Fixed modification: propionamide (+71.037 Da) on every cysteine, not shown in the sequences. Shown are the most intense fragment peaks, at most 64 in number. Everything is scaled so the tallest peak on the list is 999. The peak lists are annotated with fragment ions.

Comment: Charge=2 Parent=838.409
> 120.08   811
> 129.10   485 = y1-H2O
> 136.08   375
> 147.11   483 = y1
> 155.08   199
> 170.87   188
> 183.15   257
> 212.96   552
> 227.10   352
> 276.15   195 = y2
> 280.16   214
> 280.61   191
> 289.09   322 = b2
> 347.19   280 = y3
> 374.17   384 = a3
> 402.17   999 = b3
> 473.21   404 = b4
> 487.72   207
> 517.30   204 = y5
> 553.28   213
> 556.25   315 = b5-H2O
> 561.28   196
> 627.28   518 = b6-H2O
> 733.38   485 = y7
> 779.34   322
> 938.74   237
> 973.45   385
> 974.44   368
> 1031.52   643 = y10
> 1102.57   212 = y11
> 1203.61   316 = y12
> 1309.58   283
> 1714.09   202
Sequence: (+42.01)-MDLATAAQVSEAVAEK
Confidence: high
Modified residues: acetylation on the N-terminus
Elemental formula: C70H118N18O27S
Bonds covered: 10 of 15
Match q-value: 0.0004
Source protein: StAR-related lipid transfer protein 5 (STARD5, A1A4M6)
Protein positions: 1-16
Order not shown by the fragments: M1-D2, A7-V9, S10-E11, A12-V13

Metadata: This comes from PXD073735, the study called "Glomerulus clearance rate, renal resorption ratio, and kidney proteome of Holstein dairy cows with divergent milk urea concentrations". The sample was prepared from Bos taurus. Digestion enzyme: trypsin. Source instrument: Q Exactive HF.